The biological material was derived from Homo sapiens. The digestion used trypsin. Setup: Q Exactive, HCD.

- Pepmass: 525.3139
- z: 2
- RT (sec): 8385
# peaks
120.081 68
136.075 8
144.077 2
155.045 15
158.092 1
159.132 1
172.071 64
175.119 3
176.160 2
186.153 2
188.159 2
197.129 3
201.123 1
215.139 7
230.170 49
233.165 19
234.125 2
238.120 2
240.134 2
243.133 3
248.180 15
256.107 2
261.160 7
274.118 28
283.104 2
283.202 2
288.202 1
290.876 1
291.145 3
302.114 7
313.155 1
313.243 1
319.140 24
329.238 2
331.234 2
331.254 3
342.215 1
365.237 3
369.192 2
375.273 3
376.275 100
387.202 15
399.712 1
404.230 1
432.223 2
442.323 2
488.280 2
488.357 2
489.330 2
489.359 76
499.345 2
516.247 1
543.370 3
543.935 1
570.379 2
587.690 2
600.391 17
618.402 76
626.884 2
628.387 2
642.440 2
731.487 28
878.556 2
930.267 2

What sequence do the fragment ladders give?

The precursor, m/z 525.3139 with charge state 2+, has neutral mass 1048.613 Da.

Stepping through the y ions from the C-terminus, beginning from water plus a proton (19.018):
y1 376.275: +357.257 = K(+229.16)
y2 489.359: +113.084 = L/I
y3 618.402: +129.043 = E
y4 731.487: +113.085 = L/I
y5 878.556: +147.069 = F
The gap from the last y ion to the whole peptide (MH+) is 171.06, which corresponds to a gap that could be G + N

Starting from a proton (1.007), the b series reads from the N-terminus:
b2 172.071: +171.064 = a gap that could be G + N
b3 319.140: +147.069 = F
b4 432.223: +113.083 = L/I
Interval from the last b ion to the full peptide (MH+ less H2O): 599.39 = a gap, left open

Sequence with mass gaps: [171.064]FLELK[TMT6plex]. L is written for L/I.

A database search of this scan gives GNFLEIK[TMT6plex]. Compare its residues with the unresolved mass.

171.064: GN, 171.064 by calculation
Total: 1048.612 Da calculated, 1048.613 Da from the precursor.

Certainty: 98%
Explained peaks: 376.275: y1; 489.359: y2; 618.402: y3; 731.487: y4; 878.556: y5; 172.071: b2; 319.140: b3; 432.223: b4; 600.391: y3-H2O; 155.045: b2-NH3; 302.114: b3-NH3; 144.077: a2; 291.145: a3; 404.230: a4; 215.139: internal LE-CO; 233.165: internal FL-CO; 243.133: internal LE; 261.160: internal FL; 120.081: imm F; 230.170: intact tag